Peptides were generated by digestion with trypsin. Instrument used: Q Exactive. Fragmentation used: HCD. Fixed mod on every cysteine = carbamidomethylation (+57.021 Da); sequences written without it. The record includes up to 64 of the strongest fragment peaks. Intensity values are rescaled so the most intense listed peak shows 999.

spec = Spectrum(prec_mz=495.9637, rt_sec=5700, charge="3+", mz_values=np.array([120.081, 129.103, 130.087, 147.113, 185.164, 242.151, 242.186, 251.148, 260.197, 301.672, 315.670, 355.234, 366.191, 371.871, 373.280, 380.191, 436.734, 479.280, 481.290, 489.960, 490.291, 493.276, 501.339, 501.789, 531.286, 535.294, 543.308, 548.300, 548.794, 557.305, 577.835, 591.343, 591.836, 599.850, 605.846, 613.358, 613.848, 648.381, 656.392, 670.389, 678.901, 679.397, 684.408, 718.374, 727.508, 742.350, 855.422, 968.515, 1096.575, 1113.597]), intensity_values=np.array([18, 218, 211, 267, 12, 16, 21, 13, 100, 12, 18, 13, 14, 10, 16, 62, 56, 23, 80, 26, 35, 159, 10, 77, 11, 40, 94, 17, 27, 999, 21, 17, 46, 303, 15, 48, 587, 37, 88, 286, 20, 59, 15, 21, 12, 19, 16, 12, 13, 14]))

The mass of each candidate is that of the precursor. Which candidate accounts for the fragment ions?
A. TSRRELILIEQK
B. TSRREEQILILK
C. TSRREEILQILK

Answer: C, TSRREEILQILK.

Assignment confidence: high
Fragment annotation:
* 129.103 = y1-H2O
* 130.087 = y1-NH3
* 147.113 = y1
* 242.151 = int. LQ
* 242.186 = y2-H2O
* 251.148 = b4++
* 260.197 = y2
* 315.670 = b5++
* 355.234 = int. ILQ
* 373.280 = y3
* 380.191 = b6++
* 436.734 = b7++
* 489.960 = parent-H2O+++
* 490.291 = parent-NH3+++
* 493.276 = b8++
* 501.339 = y4
* 548.300 = b9-H2O++
* 548.794 = b9-NH3++
* 557.305 = b9++
* 613.848 = b10++
* 670.389 = b11++
* 684.408 = y11-NH3++
* 727.508 = y6
* 742.350 = b6-NH3
* 968.515 = b8-NH3
* 1096.575 = b9-NH3
* 1113.597 = b9